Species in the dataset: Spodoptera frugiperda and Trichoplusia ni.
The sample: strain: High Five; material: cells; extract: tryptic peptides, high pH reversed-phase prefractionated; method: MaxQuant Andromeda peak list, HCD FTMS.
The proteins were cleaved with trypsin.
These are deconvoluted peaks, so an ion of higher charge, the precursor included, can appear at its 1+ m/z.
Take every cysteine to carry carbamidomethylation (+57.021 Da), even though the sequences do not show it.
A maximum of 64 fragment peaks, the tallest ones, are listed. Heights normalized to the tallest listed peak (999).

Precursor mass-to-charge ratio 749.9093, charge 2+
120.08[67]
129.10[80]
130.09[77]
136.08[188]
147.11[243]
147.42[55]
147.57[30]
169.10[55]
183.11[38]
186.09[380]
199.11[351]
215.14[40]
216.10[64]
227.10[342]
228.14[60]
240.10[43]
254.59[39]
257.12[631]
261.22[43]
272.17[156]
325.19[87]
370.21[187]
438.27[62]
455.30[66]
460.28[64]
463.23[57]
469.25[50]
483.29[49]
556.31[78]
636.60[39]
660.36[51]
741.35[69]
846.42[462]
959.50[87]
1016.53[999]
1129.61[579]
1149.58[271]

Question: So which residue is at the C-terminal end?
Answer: The residue is lysine (K).

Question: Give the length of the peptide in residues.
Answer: Peptide length = 15 residues.

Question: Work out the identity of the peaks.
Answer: 1016.53 is y10, 257.12 is b3, 1129.61 is y11, 846.42 is y8, 186.09 is b2, 147.11 is y1, 370.21 is b4, 959.50 is y9, 129.10 is y1-H2O, 556.31 is y11-H2O 2+, 130.09 is y1-NH3, 455.30 is a5, 460.28 is y4, 228.14 is GLG internal, 660.36 is y6, 483.29 is b5, 240.10 is b3-NH3

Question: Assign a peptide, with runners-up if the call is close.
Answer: GQALLGLGEAEEALK - firm

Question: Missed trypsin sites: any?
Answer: It has none.

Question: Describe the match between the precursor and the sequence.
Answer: Calculation gives m/z 749.9092, hence an error of +0.1 ppm.